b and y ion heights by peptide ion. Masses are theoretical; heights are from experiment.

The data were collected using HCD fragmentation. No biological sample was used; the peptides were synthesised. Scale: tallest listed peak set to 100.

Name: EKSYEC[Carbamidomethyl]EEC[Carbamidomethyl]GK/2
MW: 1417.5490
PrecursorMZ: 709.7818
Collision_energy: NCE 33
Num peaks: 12
147.1128 23 y1
204.1343 41 y2
258.1448 30 b2
345.1768 22 b3
364.1649 43 y3
493.2075 14 y4
645.2605 23 y10++
782.2808 55 y6
911.3234 30 y7
1074.3867 42 y8
1161.4187 100 y9
1289.5137 13 y10

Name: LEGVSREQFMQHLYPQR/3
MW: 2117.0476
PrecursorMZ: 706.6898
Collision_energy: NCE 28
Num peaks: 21
175.1190 33 y1
243.1339 27 b2
400.2303 56 y3
407.2219 39 y6++
523.7669 10 b9++
563.2936 76 y4
610.3057 11 y9++
653.3165 16 b11++
674.3350 28 y10++
676.3777 71 y5
721.8459 86 b12++
778.3879 45 b13++
813.4366 59 y6
859.9196 48 b14++
860.4229 49 y13++
938.4678 100 y15++
941.4952 15 y7
1002.9891 31 y16++
1046.5265 12 b9
1177.5670 13 b10
1305.6256 25 b11

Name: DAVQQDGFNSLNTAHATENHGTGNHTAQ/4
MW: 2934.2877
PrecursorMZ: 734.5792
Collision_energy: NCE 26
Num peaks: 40
147.0764 17 y1
187.0713 75 b2
218.1135 12 y2
286.1397 75 b3
319.1612 9 y3
414.1983 25 b4
456.2201 5 y4
461.7099 5 y9++
518.7314 6 y10++
542.2569 17 b5
587.5947 6 y17+++
625.2894 6 y18+++
627.2845 7 y6
633.7766 4 y12++
654.3000 19 y19+++
657.2839 7 b6
669.2951 10 y13++
692.3144 37 y20+++
728.3322 4 y7
737.8245 20 y14++
741.3372 14 y21+++
760.3443 52 y22+++
773.3431 12 y15++
785.3536 12 y8
798.6866 100 y23+++
823.8669 12 y16++
835.3819 62 b16++
841.3728 85 y24+++
861.3737 4 b8
873.0519 56 b25+++
880.8884 34 y17++
884.0590 45 y25+++
917.0818 7 y26+++
937.4304 21 y18++
980.9464 34 y19++
1037.9679 28 y20++
1111.5021 6 y21++
1140.0128 12 y22++
1197.5264 18 y23++
1375.1191 2 y26++

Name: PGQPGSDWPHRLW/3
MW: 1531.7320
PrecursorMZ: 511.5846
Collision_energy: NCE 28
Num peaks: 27
155.0815 12 b2
205.0972 3 y1
283.1401 49 b3
306.1743 5 y4++
318.1812 3 y2
354.7007 30 y5++
380.1928 3 b4
437.2143 1 b5
447.7403 10 y6++
474.2823 8 y3
505.2538 2 y7++
548.7698 3 y8++
577.2805 10 y9++
608.2863 2 b11++
611.3412 15 y4
625.8069 100 y10++
639.2733 18 b7
664.8284 1 b12++
689.8362 1 y11++
708.3940 55 y5
718.3469 8 y12++
825.3526 3 b8
894.4733 10 y6
1009.5002 2 y7
1096.5323 1 y8
1153.5537 2 y9
1250.6066 4 y10

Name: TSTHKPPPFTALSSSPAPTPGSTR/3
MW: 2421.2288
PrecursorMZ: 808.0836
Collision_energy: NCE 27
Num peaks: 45
175.1190 3 y1
189.0870 1 b2
259.1401 2 y5++
358.1903 10 y7++
375.2007 1 b7++
393.7089 1 y8++
427.1936 6 b4
442.2352 12 y9++
485.7513 4 y10++
497.2613 2 b9++
517.2729 17 y5
529.2673 1 y11++
547.7851 6 b10++
555.2885 18 b5
583.3036 31 b11++
618.3206 4 y6
639.8457 22 b12++
652.3413 2 b6
683.3617 17 b13++
715.3677 38 y15++
715.3734 38 y7
726.8777 5 b14++
749.3940 2 b7
770.3937 8 b15++
786.4105 10 y8
837.4283 1 y17++
846.4468 1 b8
854.4387 5 b17++
883.4632 100 y9
885.9547 2 y18++
934.4811 5 y19++
953.4889 1 b19++
970.4952 20 y10
993.5153 2 b9
1057.5272 18 y11
1094.5629 2 b10
1144.5593 24 y12
1165.6000 4 b11
1257.6433 5 y13
1278.6841 3 b12
1328.6804 1 y14
1365.7162 1 b13
1452.7482 2 b14
1539.7802 4 b15
1707.8701 1 b17

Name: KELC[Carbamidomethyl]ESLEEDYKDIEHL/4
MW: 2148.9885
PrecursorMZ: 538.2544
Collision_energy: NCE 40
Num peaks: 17
132.1019 100 y1
258.1448 27 b2
269.1608 96 y2
371.2289 74 b3
377.7083 15 y6++
398.2034 22 y3
459.2400 23 y7++
511.2875 16 y4
531.2595 48 b4
581.2748 24 y9++
626.3144 46 y5
645.7961 32 y10++
660.3021 20 b5
747.3342 31 b6
754.4094 28 y6
1032.4996 15 y8
1290.5848 8 y10

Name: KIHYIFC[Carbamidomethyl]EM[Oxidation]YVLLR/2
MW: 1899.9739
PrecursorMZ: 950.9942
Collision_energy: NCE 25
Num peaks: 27
175.1190 7 y1
242.1863 2 b2
288.2030 4 y2
379.2452 19 b3
401.2871 5 y3
542.3085 16 b4
655.3926 26 b5
663.4188 3 y5
750.8544 1 b11++
761.8752 2 y11++
802.4610 9 b6
810.4542 2 y6
830.4047 100 y12++
886.9468 20 y13++
939.4968 4 y7
962.4917 3 b7
1091.5343 3 b8
1099.5275 15 y8
1238.5697 2 b9
1246.5958 42 y9
1359.6799 27 y10
1401.6329 2 b10
1500.7014 4 b11
1522.7433 23 y11
1613.7855 3 b12
1659.8021 5 y12
1726.8695 3 b13